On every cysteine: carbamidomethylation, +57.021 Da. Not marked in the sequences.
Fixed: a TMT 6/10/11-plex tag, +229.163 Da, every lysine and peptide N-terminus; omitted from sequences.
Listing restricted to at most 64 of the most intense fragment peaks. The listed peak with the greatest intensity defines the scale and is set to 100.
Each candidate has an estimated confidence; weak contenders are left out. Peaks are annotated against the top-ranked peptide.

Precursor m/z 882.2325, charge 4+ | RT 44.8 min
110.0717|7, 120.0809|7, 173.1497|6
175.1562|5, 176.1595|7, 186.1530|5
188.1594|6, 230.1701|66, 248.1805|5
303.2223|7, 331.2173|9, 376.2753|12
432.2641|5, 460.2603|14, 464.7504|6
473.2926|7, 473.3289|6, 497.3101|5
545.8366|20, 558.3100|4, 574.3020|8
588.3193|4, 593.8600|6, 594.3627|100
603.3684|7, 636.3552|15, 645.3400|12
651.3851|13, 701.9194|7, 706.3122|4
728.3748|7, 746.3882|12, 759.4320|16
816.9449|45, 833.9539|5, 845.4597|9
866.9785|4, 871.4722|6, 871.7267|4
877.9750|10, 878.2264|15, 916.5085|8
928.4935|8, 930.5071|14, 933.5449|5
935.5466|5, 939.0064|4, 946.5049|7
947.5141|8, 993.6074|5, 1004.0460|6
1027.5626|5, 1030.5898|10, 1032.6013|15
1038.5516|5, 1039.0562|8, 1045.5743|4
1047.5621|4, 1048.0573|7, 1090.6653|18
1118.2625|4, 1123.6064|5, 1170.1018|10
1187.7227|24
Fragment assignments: 376.2753 (y(1) +K), 473.2926 (y(2) +D(-18.01)), 636.3552 (y(3) +Y), 993.6074 (y(4) +K), 497.3101 (y(4)++), 1090.6653 (y(5) +P), 545.8366 (y(5)++), 1187.7227 (y(6) +P), 594.3627 (y(6)++), 651.3851 (y(7)++ +N), 833.9539 (y(10)++ +FSM), 947.5141 (y(12)++ +QV), 331.2173 (b(1) +T), 460.2603 (b(2) +E), 574.3020 (b(4) +GG), 645.3400 (b(5) +A), 746.3882 (b(6) +T), 845.4597 (b(7) +V), 946.5049 (b(8) +T), 1045.5743 (b(9) +V), 701.9194 (b(10)++ +K), 759.4320 (b(11)++ +D), 816.9449 (b(12)++ +D), 930.5071 (b(14)++ +QV), 1004.0460 (b(15)++ +F), 1047.5621 (b(16)++ +S), 1170.1018 (b(18)++ +MN), 939.0064 (y(12)-NH3++), 728.3748 (b(6)-H2O), 928.4935 (b(8)-H2O), 1027.5626 (b(9)-H2O), 1038.5516 (b(16)-H2O++), 303.2223 (a(1)), 432.2641 (a(2)), 877.9750 (precursor-NH3++++), 588.3193 (int KDD), 120.0809 (F immonium), 230.1701 (whole tag), 878.2264 (precursor-NH3++++ isotope), 1039.0562 (b(16)-H2O++ isotope), 1048.0573 (b(16)++ isotope)
Leading candidate: TEGGATVTVKDDQVFSMNPPKYD(-18.01)K (90%)
Mods: dehydration on D23
Precursor mass error: +0.4 ppm
Explained intensity: 80%
Bond coverage: 21 of 23
Source protein: Myosin-4 (Myh4, Q5SX39)
Residues: 64-87
Protein's organism: Mus musculus
Stretches of unproven order: Q13-V14

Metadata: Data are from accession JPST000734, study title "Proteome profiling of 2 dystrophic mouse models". Organism(s): Mus musculus. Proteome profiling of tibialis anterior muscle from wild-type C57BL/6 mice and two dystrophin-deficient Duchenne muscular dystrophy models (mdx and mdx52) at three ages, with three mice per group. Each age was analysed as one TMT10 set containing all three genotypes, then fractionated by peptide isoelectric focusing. The sample: strain: C57BL/6 background; material: tibialis anterior muscle; health: mixed: healthy and Duchenne muscular dystrophy models; multiplexed genotypes: wild type, mdx, mdx52 (3 mice each); fraction: IEF fraction 59. The peptides result from digestion with trypsin. The fragmentation method was HCD, and the measurements were made on Q Exactive.